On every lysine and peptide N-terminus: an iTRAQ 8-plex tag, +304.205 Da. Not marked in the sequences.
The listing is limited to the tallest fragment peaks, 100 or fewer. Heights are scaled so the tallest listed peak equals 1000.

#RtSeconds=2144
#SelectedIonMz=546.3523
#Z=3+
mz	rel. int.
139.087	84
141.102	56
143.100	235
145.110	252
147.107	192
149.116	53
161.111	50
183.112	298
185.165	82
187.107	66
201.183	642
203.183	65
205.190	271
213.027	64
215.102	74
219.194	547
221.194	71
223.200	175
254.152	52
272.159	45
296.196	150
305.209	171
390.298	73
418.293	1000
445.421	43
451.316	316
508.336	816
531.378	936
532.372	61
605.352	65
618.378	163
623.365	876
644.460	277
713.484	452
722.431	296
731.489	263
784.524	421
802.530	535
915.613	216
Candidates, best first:
#1 LILSALVDGK [99%]
Modifications: only the fixed ones
Chemical formula: C61[13C]14H133N17[15N]2O20
Mass error: -2.1 ppm
Cleavages seen: 9 of 9
From protein: Non-selective voltage-gated ion channel VDAC2 (A0A3Q1FK42)
Residues: 257-266
Species: Acanthochromis polyacanthus
Observed mass: 1636.035 Da
Matched peaks: b1+ at 418.293, b2+ at 531.378, y3+ at 623.365, y2+ at 508.336, b5+ at 802.530, b4-H2O+ at 713.484, b5-H2O+ at 784.524, y1+ at 451.316, y4+ at 722.431, b3+ at 644.460, b4+ at 731.489, b6+ at 915.613, whole tag at 305.209, internal VD at 215.102, a1+ at 390.298, internal VD-CO at 187.107, y3-H2O+ at 605.352, internal LSA at 272.159

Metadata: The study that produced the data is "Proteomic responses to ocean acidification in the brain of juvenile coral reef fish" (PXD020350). The sample was prepared from Acanthochromis polyacanthus. Experimental condition: material: whole brain; time: juvenile, 5 weeks old; extract: protein, tryptic peptides, SCX fractionated; mixed channels: control and elevated CO2 (short-term, long-term, inter-generational) for sensitive and tolerant parental phenotypes. The proteins underwent trypsin digestion. The experiment used Q Exactive HF as its mass spectrometer.